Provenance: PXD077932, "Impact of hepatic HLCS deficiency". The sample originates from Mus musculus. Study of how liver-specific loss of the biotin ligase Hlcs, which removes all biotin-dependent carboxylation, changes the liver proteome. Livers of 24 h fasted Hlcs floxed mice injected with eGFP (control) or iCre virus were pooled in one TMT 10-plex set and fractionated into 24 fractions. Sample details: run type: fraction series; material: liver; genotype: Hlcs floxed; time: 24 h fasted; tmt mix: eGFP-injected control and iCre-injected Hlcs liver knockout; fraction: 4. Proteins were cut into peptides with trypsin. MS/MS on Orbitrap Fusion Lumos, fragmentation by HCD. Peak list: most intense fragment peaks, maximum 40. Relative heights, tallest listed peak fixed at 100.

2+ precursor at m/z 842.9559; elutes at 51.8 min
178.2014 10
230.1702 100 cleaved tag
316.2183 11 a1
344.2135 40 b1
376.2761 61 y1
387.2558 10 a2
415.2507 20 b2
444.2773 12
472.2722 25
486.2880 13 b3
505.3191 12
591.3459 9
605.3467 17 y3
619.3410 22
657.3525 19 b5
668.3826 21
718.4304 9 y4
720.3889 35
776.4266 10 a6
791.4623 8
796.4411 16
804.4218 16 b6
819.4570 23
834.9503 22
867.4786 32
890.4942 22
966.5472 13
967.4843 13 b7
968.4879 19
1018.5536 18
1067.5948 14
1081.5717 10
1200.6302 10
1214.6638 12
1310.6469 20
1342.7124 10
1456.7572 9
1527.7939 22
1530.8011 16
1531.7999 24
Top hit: (+229.16)-NAAGNFYINDK(+229.16)
Chance of being right: 0.99
Mods: a TMT 6/10/11-plex tag on the N-terminus and a TMT 6/10/11-plex tag on K11; Precursor mass error: -0.8 ppm; Matched intensity: 42%; Bond coverage: 8 of 10; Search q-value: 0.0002; Protein's organism: Mus musculus